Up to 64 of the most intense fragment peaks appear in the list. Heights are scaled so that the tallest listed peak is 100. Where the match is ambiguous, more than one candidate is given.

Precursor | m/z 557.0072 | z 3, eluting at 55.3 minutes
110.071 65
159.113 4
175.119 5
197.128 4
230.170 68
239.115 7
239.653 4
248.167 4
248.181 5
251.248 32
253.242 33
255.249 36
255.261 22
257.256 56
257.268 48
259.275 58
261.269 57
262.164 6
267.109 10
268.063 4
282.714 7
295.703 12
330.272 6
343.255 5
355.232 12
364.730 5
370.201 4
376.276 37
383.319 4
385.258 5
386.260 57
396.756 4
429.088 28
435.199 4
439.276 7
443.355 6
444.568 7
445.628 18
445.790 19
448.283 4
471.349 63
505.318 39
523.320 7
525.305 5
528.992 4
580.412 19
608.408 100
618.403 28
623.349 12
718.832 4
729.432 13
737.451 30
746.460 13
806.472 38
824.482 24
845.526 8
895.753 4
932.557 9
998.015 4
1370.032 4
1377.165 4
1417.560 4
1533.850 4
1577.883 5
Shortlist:
- LK(tmt)HESVQLEK(tmt): 99%
Modified residues: a TMT 6/10/11-plex tag on K2 and a TMT 6/10/11-plex tag on K10
Elemental formula: C69[13C]8H131N17[15N]2O21
Monoisotopic mass: 1667.9976 Da
Precursor mass error: +1.3 ppm
Explained intensity: 48%
Bonds covered: 8 of 9
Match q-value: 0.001
Protein: VWFD domain-containing protein (A0A3Q2DQU0)
Observed mass: 1668.000 Da
Residues the ladder does not order: L1-K2
Assignments: {"110.071": "imm H", "230.170": "cleaved tag", "239.115": "int(HE-28)", "267.109": "int(HE)", "295.703": "b3-18(2+)", "364.730": "y4-18(2+)", "376.276": "y1", "443.355": "a2", "471.349": "b2", "505.318": "y2", "580.412": "a3", "608.408": "b3", "618.403": "y3", "729.432": "y4-17", "737.451": "b4", "746.460": "y4", "806.472": "b5-18", "824.482": "b5", "845.526": "y5", "932.557": "y6"}

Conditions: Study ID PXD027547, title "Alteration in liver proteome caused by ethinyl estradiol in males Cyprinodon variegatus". Derived from Cyprinodon variegatus. Liver proteins extracted in urea/thiourea/CHAPS by sonication, acetone precipitated, trypsin digested, TMT10-plex labelled, pooled, high-pH reversed-phase fractionated into 8 fractions; nanoLC (EASY-nLC) ESI-MS/MS on LTQ Orbitrap Elite. Recorded for this sample: run type: fraction series; material: liver; sex: male; TMT mix: 5 ethinyl estradiol 100 ng/L pools and 5 solvent control (DMSO) pools; time: 7 days exposure. Peptides were produced with trypsin as the protease. These spectra were measured on LTQ Orbitrap Elite.